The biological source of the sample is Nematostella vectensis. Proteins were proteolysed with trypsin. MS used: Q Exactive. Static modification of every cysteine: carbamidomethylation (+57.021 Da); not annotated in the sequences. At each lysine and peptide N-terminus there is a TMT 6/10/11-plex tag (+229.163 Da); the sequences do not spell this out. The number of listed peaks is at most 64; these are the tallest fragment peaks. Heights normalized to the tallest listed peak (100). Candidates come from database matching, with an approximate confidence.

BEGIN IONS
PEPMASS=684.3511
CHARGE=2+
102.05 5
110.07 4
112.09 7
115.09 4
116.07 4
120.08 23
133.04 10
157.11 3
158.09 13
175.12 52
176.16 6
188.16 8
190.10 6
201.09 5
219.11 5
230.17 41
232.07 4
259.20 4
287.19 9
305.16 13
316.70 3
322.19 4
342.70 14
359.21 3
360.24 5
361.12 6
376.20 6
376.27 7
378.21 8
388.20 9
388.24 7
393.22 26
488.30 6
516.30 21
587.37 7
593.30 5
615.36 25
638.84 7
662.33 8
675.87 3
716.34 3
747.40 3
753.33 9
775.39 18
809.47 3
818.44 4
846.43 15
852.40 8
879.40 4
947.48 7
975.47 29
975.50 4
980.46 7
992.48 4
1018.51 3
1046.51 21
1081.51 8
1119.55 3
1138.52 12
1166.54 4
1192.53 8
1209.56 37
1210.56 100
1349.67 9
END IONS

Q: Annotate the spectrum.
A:
  175.12 y1
  322.19 y2
  393.22 y3
  593.30 y5
  753.33 y6
  852.40 y7
  980.46 y8
  1081.51 y9
  287.19 b1
  388.24 b2
  516.30 b3
  615.36 b4
  775.39 b5
  846.43 b6
  975.47 b7
  1046.51 b8
  157.11 y1-H2O
  158.09 y1-NH3
  305.16 y2-NH3
  376.20 y3-NH3
  259.20 a1
  360.24 a2
  488.30 a3
  587.37 a4
  747.40 a5
  818.44 a6
  947.48 a7
  1018.51 a8
  201.09 internal-AE
  219.11 internal-AF
  232.07 internal-CA
  361.12 internal-CAE
  102.05 imm. E
  112.09 imm. R-NH3
  120.08 imm. F
  133.04 imm. C(cam)
  230.17 whole tag

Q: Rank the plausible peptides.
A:
1) GTQVCAEAFR (almost certain, 99%)

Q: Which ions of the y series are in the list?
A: y1, y2, y3, y5, y6, y7, y8 and y9.

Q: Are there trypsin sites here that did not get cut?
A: Missed sites: 0.

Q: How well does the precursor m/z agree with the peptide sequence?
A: The expected m/z is 684.3506, making the error +0.7 ppm.

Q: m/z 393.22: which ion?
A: m/z 393.22 = y3; the last 3 residues (AFR), charge 1+.